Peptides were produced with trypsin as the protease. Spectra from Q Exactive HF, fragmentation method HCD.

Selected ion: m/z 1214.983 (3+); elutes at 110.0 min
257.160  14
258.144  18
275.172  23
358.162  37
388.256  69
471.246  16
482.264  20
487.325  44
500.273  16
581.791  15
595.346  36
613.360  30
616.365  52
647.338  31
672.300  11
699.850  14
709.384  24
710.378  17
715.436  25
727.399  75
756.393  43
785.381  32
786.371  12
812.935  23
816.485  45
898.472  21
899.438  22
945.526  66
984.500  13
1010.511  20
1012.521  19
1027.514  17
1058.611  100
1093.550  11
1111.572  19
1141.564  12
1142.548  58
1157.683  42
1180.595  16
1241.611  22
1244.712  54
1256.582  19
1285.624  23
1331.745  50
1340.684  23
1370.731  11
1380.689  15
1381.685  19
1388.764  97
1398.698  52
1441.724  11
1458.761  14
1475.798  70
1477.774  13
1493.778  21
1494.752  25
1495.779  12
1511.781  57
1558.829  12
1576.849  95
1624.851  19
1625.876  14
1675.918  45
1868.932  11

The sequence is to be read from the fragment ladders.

Precursor m/z = 1214.983, charge = 3+, neutral mass = 3641.927 Da.

y ions in order from the C-terminus, measured from water plus a proton (19.018):
y2 275.172: +256.154 = a gap, perhaps K + Q
y3 388.256: +113.084 = L/I
y4 487.325: +99.069 = V
y5 616.365: +129.040 = E
y6 715.436: +99.071 = V
y7 816.485: +101.049 = T
y8 945.526: +129.041 = E
y9 1058.611: +113.085 = L/I
y10 1157.683: +99.072 = V
y11 1244.712: +87.029 = S
y12 1331.745: +87.033 = S
y13 1388.764: +57.019 = G
y14 1475.798: +87.034 = S
y15 1576.849: +101.051 = T
y16 1675.918: +99.069 = V
From the last y ion to the intact peptide (MH+): 1967.02 = an unresolved gap

In the b series, reading runs from the N-terminus and begins at a proton (1.007):
b? 500.273: +499.266 = an unresolved gap
b? 613.360: +113.087 = L/I
b? 727.399: +114.039 = N
b? 1010.511: +283.112 = an unresolved gap
b? 1111.572: +101.061 = T
b? 1285.624: +174.052 = possibly S + S
b? 1398.698: +113.074 = L/I
b? 1511.781: +113.083 = L/I
b? 1624.851: +113.070 = L/I
b? 1868.932: +244.081 = a gap, perhaps D + E, or M(+15.99) + P

From b 1868.932, y 1675.918 and the neutral mass: 99.09 = V

Together the steps give [499.266]LN[283.112]T[174.052]LLL[244.081]VVTSGSSVLETVEVL[256.154], with each open stretch written as its mass. L is written for L/I.

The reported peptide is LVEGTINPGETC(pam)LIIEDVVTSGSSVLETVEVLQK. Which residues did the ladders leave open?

499.266 Da is LVEGT, whose residues add up to 499.264.
283.112 Da is PGE, whose residues add up to 283.117.
174.052 Da is C(pam), whose residues add up to 174.046.
244.081 Da is ED, whose residues add up to 244.070.
256.154 Da is QK, whose residues add up to 256.154.
Whole peptide: calculated 3641.896 Da, measured 3641.927.

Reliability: 90%
Fragment annotation: 257.160 (y2-H2O); 258.144 (y2-NH3); 275.172 (y2); 358.162 (internal-IED); 388.256 (y3); 471.246 (internal-IIED); 482.264 (b5-H2O); 487.325 (y4); 500.273 (b5); 595.346 (b6-H2O); 613.360 (b6); 616.365 (y5); 672.300 (internal-PGETC(pam)L); 709.384 (b7-H2O); 710.378 (b7-NH3); 715.436 (y6); 727.399 (b7); 816.485 (y7); 945.526 (y8); 1010.511 (b10); 1058.611 (y9); 1093.550 (b11-H2O); 1111.572 (b11); 1157.683 (y10); 1244.712 (y11); 1285.624 (b12); 1331.745 (y12); 1380.689 (b13-H2O); 1381.685 (b13-H2O isotope); 1388.764 (y13); 1398.698 (b13); 1458.761 (y27++); 1475.798 (y14); 1493.778 (b14-H2O); 1494.752 (b14-NH3); 1511.781 (b14); 1558.829 (y15-H2O); 1576.849 (y15); 1624.851 (b15); 1675.918 (y16); 1868.932 (b17)